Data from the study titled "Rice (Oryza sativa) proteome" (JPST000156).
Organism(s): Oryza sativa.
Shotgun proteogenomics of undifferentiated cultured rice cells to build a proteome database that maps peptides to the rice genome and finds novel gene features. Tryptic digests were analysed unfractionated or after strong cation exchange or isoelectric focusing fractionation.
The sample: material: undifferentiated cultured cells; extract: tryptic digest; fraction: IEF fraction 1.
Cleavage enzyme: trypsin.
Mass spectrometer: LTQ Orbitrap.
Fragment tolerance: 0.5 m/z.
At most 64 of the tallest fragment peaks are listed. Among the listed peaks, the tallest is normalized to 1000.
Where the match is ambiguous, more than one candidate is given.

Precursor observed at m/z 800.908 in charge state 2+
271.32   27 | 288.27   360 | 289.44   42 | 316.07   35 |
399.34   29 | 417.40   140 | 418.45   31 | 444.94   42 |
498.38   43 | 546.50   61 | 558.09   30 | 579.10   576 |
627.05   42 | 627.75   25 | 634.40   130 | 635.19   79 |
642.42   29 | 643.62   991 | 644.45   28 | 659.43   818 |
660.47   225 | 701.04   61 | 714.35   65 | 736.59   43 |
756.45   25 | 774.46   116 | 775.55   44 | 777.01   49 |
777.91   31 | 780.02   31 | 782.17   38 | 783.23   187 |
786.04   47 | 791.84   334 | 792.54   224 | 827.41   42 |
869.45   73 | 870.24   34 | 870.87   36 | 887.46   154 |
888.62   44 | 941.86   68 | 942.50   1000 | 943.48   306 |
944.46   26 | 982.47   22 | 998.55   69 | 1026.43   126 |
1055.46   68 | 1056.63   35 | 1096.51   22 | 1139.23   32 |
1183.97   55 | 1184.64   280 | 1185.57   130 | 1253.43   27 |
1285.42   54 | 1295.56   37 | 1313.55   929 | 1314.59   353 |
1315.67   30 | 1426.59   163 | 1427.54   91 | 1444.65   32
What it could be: {"(+42.01)-SADELRLDLEELR": "very high"}
Modified residues: acetylation on the N-terminus; Theoretical neutral mass: 1599.8104 Da; Matched intensity: 83%; Cleavages seen: 11 of 12; Protein match: Calcyclin-binding protein (Os01g0757500, A0A8J8XK77); Taxon: Oryza sativa; Measured neutral mass: 1599.801 Da; Residues the ladder does not order: L5-R6
Matched peaks: 942.50 b8, 643.62 y10++, 1313.55 b11, 659.43 y5, 579.10 y9++, 288.27 y2, 1314.59 b11 iso1, 791.84 p-H2O++, 943.48 b8 iso1, 1184.64 b10, 660.47 y5 iso1, 1426.59 b12, 887.46 y7, 417.40 y3, 634.40 y10-H2O++, 1185.57 b10 iso1, 774.46 y6, 1427.54 b12 iso1, 869.45 y7-H2O, 1055.46 b9, 714.35 b6, 701.04 y11++, 775.55 y6 iso1, 888.62 y7 iso1, 736.59 y12++, 827.41 b7, 1295.56 b11-H2O, 316.07 b3, 1056.63 b9 iso1, 418.45 y3 iso1, 399.34 y3-H2O, 642.42 y5-NH3, 271.32 y2-NH3, 756.45 y6-H2O